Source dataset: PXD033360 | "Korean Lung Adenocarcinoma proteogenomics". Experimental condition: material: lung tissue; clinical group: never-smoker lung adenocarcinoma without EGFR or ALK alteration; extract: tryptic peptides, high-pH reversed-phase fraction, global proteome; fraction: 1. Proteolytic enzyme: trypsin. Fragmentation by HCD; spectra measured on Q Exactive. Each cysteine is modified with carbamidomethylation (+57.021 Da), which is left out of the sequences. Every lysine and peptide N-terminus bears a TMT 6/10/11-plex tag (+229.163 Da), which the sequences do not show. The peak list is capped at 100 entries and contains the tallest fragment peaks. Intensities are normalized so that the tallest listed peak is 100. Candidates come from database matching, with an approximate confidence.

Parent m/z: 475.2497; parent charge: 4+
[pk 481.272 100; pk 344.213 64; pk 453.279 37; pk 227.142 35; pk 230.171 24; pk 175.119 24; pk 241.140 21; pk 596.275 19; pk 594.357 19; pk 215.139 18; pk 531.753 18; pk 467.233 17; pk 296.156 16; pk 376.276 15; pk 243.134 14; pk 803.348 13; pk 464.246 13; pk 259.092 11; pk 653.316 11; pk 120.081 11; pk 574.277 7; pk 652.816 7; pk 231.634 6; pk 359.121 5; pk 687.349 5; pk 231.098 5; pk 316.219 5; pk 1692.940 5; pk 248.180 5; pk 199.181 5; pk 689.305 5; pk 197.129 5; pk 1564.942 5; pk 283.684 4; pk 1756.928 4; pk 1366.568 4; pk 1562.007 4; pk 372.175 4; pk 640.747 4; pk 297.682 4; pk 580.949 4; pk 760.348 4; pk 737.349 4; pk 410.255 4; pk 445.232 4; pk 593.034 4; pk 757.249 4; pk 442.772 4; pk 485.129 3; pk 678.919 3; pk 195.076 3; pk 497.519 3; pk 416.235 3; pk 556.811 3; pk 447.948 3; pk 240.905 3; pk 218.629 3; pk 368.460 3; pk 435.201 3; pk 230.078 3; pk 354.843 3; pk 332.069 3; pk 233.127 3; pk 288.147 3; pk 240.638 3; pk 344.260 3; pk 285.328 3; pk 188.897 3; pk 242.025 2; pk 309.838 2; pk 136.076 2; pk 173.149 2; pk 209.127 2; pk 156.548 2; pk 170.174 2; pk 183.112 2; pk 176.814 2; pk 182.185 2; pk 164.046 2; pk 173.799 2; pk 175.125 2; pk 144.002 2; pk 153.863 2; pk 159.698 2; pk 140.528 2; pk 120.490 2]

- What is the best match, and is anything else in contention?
  NHLIEEINDEMRR (very strong)

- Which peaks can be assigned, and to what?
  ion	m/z
y1	175.119
int(IE-CO)	215.139
int(ND)	230.078
whole tag	230.171
int(EE-CO)	231.098
y3++	231.634
b2++	241.140
int(IE)	243.134
int(EE)	259.092
int(MR)	288.147
y4++	296.156
b3++	297.682
a1	316.219
b1	344.213
y8+++	354.843
int(NDE)	359.121
int(IEE)	372.175
y3-NH3	445.232
a2	453.279
b2-NH3	464.246
y7++	467.233
b2	481.272
y8++	531.753
y4-NH3	574.277
b3	594.357
y9++	596.275
y10++	652.816
y5-NH3	689.305
y6-NH3	803.348

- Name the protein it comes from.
  Protein mono-ADP-ribosyltransferase PARP14 (PARP14, Q460N5), residues 338 to 350.

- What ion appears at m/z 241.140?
  The ion at m/z 241.140 is b2++, corresponding to the first 2 residues (NH), charge 2+.

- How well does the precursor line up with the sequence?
  Theoretical m/z = 475.2492, thus error = +1.0 ppm.

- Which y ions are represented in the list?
  y1, y3, y4, y7, y8, y9 and y10.